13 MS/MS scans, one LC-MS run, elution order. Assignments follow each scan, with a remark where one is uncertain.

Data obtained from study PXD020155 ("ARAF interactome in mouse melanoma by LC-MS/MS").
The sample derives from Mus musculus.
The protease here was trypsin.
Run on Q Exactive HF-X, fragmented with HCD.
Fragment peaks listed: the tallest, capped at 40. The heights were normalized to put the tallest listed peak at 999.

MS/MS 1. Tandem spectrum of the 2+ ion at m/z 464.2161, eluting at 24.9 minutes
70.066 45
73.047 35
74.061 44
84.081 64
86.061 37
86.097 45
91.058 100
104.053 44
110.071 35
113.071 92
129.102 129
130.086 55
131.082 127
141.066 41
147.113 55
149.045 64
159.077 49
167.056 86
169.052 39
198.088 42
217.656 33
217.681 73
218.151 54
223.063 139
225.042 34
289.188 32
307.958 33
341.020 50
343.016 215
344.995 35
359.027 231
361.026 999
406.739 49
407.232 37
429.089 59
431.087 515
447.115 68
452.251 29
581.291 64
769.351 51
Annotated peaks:
| m/z | ion |
|---|---|
| 147.113 | y1 |
| 218.151 | y2 |
| 289.188 | y3 |
| 452.251 | y4 |
| 581.291 | y5 |
| 769.351 | y7 |
| 159.077 | b2 |
| 129.102 | y1-H2O |
| 130.086 | y1-NH3 |
| 141.066 | b2-H2O |
| 198.088 | b3-H2O |
| 131.082 | a2 |
| 74.061 | imm. T |
| 84.081 | imm. K-NH3 |
| 104.053 | imm. M |
Top hit: GTGMEYAAK (99%)

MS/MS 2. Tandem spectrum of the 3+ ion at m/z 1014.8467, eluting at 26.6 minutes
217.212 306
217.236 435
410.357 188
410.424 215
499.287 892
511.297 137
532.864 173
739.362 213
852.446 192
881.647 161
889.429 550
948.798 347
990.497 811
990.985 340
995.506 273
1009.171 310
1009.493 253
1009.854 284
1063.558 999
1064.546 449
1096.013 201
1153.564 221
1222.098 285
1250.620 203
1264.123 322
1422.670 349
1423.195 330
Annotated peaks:
| m/z | ion |
|---|---|
| 499.287 | y5 |
| 1063.558 | y11 |
| 1422.670 | y29++ |
| 948.798 | y29+++ |
| 739.362 | b8 |
| 852.446 | b9 |
| 990.497 | b20++ |
| 1222.098 | b25++ |
| 1264.123 | b26-NH3++ |
| 1009.171 | p-NH3+++ |
Top hit: VVASSTGHLSDSSRGPPTKDPAHASTPPGTK (60%); another sequence or form (40%)

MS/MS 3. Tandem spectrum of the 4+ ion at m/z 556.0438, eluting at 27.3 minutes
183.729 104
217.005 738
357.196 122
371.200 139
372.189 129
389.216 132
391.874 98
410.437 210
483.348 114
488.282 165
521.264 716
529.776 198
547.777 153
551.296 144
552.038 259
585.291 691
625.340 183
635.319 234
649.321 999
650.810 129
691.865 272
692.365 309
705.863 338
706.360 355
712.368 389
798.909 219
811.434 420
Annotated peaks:
| m/z | ion |
|---|---|
| 389.216 | y3 |
| 488.282 | y4 |
| 625.340 | y5 |
| 712.368 | y6 |
| 811.434 | y7 |
| 521.264 | b9++ |
| 585.291 | b10++ |
| 649.321 | b11++ |
| 705.863 | b12++ |
| 798.909 | b14++ |
| 692.365 | b18+++ |
| 371.200 | y3-H2O |
| 372.189 | y3-NH3 |
| 706.360 | b12++ iso1 |
Top hit: RQGNERQTAQQIVSHVQNK (99%)

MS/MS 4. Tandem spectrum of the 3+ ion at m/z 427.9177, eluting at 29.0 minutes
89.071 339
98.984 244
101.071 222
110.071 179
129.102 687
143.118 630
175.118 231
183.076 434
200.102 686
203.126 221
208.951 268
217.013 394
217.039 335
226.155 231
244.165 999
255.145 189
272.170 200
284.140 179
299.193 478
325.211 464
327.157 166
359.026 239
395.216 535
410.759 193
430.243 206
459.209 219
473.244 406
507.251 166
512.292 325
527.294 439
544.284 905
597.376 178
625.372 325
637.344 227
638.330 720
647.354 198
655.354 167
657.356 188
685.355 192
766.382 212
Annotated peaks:
| m/z | ion |
|---|---|
| 175.118 | y1 |
| 272.170 | y2 |
| 473.244 | y4 |
| 544.284 | y5 |
| 657.356 | y6 |
| 512.292 | b4 |
| 625.372 | b5 |
| 255.145 | y2-NH3 |
| 597.376 | a5 |
| 101.071 | imm. Q |
Top hit: LQRNILASNPR (99%)

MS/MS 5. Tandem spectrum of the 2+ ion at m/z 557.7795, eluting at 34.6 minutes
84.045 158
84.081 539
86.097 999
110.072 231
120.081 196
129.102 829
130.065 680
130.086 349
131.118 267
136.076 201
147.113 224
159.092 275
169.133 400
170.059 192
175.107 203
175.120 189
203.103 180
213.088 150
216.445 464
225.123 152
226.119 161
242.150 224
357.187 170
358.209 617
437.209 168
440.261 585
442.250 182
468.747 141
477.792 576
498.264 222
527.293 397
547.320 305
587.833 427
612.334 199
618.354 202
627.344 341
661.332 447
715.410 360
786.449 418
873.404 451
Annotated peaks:
| m/z | ion |
|---|---|
| 175.120 | y1 |
| 498.264 | y4 |
| 661.332 | y5 |
| 873.404 | y7 |
| 437.209 | y7++ |
| 242.150 | b2 |
| 225.123 | b2-NH3 |
| 84.045 | imm. E-H2O |
| 86.097 | imm. L/I |
| 136.076 | imm. Y |
Top hit: IQPDYPPER (99%)

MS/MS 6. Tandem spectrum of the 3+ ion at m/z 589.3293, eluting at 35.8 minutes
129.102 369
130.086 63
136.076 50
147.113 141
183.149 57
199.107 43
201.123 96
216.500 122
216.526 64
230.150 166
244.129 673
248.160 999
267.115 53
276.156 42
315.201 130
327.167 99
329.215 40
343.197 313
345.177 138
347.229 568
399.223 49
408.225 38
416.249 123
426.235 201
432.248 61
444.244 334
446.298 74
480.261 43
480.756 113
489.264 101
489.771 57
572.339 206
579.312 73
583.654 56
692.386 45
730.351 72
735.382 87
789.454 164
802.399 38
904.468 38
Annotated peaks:
| m/z | ion |
|---|---|
| 147.113 | y1 |
| 276.156 | y2 |
| 579.312 | y5 |
| 692.386 | y6 |
| 789.454 | y7 |
| 735.382 | b6 |
| 432.248 | b7++ |
| 489.264 | b8++ |
| 129.102 | y1-H2O |
| 130.086 | y1-NH3 |
| 480.261 | b8-H2O++ |
| 480.756 | b8-NH3++ |
| 583.654 | p-NH3+++ |
Top hit: HQREALKNPIGFVEK (99%)

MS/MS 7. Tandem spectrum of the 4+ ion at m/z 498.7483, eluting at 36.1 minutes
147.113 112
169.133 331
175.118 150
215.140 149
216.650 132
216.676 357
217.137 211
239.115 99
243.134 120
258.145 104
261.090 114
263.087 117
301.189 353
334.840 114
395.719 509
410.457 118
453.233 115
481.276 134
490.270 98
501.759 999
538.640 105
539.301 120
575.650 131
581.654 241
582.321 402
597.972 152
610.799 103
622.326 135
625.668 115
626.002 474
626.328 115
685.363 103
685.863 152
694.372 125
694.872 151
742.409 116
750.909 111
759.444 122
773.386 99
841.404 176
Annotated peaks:
| m/z | ion |
|---|---|
| 175.118 | y1 |
| 490.270 | y4 |
| 395.719 | y7++ |
| 453.233 | y8++ |
| 501.759 | y9++ |
| 334.840 | y9+++ |
| 610.799 | y11++ |
| 597.972 | y16+++ |
| 841.404 | b8-H2O |
Top hit: EANIRSTSMPDSGRPAFR (90%)

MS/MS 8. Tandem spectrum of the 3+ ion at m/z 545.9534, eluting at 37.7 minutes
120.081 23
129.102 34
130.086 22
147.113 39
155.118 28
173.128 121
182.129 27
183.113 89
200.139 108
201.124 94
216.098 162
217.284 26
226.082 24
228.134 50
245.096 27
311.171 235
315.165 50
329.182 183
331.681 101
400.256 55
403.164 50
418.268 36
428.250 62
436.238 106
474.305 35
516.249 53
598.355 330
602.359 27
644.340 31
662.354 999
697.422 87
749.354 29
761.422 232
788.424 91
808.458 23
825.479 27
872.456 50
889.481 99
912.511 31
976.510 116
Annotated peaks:
| m/z | ion |
|---|---|
| 474.305 | y4 |
| 602.359 | y5 |
| 788.424 | y7 |
| 749.354 | b7 |
| 228.134 | a3 |
Top hit: GTPHDQLVGEQTVVR (90%)

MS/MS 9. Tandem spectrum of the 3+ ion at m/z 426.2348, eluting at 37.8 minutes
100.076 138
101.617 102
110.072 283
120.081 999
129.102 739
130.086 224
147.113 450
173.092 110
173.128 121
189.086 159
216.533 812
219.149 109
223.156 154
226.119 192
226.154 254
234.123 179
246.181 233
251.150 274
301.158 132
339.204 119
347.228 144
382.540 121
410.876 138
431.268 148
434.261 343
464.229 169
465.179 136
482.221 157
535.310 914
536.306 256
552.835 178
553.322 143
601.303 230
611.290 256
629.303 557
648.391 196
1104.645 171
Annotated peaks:
| m/z | ion |
|---|---|
| 147.113 | y1 |
| 246.181 | y2 |
| 347.228 | y3 |
| 434.261 | y4 |
| 535.310 | y5 |
| 648.391 | y6 |
| 251.150 | b2 |
| 629.303 | b6 |
| 129.102 | y1-H2O |
| 130.086 | y1-NH3 |
| 464.229 | b5-H2O |
| 611.290 | b6-H2O |
| 223.156 | a2 |
| 189.086 | TS internal |
| 110.072 | imm. H |
| 120.081 | imm. F |
Top hit: IHGSSFLTSTVK (99%)

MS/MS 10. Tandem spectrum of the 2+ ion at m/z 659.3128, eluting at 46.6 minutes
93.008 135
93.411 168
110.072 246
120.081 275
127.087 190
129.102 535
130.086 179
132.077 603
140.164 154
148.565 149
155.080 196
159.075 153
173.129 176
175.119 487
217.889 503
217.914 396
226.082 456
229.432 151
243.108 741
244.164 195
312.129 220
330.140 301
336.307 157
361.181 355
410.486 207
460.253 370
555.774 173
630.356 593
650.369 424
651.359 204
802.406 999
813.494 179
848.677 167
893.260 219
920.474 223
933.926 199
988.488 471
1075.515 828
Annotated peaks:
| m/z | ion |
|---|---|
| 175.119 | y1 |
| 361.181 | y3 |
| 460.253 | y4 |
| 630.356 | y6 |
| 802.406 | y8 |
| 988.488 | y9 |
| 1075.515 | y10 |
| 243.108 | b2 |
| 330.140 | b3 |
| 226.082 | b2-NH3 |
| 312.129 | b3-H2O |
Top hit: NQSWGDAVVGER (99%)

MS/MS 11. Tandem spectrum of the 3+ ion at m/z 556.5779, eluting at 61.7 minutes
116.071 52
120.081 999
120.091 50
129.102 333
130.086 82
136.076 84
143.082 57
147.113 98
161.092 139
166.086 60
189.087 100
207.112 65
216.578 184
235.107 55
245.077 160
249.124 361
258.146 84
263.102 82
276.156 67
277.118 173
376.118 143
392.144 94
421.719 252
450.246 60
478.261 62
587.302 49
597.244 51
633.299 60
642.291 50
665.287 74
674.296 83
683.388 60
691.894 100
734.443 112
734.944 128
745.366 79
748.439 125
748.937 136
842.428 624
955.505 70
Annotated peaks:
| m/z | ion |
|---|---|
| 147.113 | y1 |
| 276.156 | y2 |
| 249.124 | b4++ |
| 597.244 | b9++ |
| 129.102 | y1-H2O |
| 130.086 | y1-NH3 |
| 258.146 | y2-H2O |
| 136.076 | imm. Y |
Top hit: [-17.0265]-QKEQQEYM[+15.9949]EAQEK (90%)

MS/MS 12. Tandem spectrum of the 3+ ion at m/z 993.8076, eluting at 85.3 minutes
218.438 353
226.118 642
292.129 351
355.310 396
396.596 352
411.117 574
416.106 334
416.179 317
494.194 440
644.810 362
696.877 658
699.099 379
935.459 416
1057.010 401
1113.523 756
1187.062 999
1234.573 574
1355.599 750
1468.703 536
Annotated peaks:
| m/z | ion |
|---|---|
| 1468.703 | y13 |
| 935.459 | y17++ |
| 1113.523 | y20++ |
| 1187.062 | y21++ |
| 494.194 | b5 |
| 292.129 | SGF internal |
Top hit: DSSGFIFDLQSNTVLAQGGTFENM[+15.9949]KEK (60%); another sequence or form (40%)

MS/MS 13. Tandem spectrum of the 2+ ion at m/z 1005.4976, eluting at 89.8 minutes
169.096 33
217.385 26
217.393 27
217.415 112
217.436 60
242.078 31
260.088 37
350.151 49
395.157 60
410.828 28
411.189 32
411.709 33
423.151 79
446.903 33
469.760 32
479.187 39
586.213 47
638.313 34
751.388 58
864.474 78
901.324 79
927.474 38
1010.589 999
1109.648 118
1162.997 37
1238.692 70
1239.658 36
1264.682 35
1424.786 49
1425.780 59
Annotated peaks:
| m/z | ion |
|---|---|
| 1010.589 | y9 |
| 1109.648 | y10 |
| 1238.692 | y11 |
| 1424.786 | y12 |
| 260.088 | b3 |
| 423.151 | b4 |
| 586.213 | b5 |
| 901.324 | b7 |
| 242.078 | b3-H2O |
| 395.157 | a4 |
| 350.151 | YW internal |
| 411.189 | PPSE internal |
| 638.313 | PPSEVQ internal |
| 1425.780 | y12 iso1 |
Top hit: DSGYYWEVPPSEVQLLK (90%)